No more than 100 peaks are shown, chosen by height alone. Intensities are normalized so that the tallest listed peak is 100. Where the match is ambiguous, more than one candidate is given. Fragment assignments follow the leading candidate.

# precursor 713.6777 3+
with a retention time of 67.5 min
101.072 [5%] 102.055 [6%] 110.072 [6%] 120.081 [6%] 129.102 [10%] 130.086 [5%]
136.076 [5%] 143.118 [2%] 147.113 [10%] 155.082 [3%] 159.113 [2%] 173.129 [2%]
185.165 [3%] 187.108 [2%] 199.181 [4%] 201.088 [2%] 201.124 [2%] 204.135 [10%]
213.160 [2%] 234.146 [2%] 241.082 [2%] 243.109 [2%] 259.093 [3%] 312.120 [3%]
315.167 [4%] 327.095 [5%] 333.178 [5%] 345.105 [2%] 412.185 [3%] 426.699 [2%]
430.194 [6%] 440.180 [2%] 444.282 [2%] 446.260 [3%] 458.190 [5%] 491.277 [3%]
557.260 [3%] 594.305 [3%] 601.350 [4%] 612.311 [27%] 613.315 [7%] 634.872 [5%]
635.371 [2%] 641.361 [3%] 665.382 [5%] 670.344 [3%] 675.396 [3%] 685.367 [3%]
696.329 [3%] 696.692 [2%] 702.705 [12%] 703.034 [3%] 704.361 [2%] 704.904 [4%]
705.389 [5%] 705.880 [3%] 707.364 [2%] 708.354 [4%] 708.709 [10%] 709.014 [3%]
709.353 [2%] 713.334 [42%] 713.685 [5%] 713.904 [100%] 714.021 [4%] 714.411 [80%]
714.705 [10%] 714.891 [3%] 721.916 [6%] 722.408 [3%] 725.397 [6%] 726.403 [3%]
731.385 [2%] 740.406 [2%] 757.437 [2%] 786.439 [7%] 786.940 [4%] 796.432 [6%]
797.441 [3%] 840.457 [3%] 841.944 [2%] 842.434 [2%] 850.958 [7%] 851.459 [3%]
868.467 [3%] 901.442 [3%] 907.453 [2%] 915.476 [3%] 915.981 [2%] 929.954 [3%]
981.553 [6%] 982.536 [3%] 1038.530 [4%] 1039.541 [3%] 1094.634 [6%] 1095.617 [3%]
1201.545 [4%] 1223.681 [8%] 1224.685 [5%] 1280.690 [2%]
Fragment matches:
* 147.113 = y1
* 234.146 = y2
* 612.311 = y6
* 725.397 = y7
* 796.432 = y8
* 1038.530 = y10
* 345.105 = b4
* 458.190 = b5
* 557.260 = b6
* 670.344 = b7
* 129.102 = y1-H2O
* 130.086 = y1-NH3
* 594.305 = y6-H2O
* 907.453 = y9-NH3
* 327.095 = b4-H2O
* 440.180 = b5-H2O
* 430.194 = a5
* 101.072 = Q immonium
* 102.055 = E immonium
* 110.072 = H immonium
* 613.315 = y6+i
* 726.403 = y7+i
* 797.441 = y8+i
* 1039.541 = y10+i
Leading candidate: DDGGIVICEAQNQALPSGHSK (confidence 0.99)
Monoisotopic mass: 2138.0062 Da
Error: +2.4 ppm
Share of listed intensity explained: 21%
Cleavages seen: 10 of 20
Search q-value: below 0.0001
Order not shown by the fragments: D1-G4, C8-Q11, N12-Q13, P16-H19

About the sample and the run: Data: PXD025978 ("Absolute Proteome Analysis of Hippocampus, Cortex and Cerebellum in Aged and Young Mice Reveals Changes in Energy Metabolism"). Sample source (organism): Mus musculus. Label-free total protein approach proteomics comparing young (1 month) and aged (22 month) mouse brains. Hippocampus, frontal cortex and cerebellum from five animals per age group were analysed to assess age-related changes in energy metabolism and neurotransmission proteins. Conditions of this sample: strain: C57BL/10J; extract: SDS lysate, MED FASP LysC and trypsin digest. Protease for the digest: trypsin. Run on Q Exactive HF, fragmented with HCD.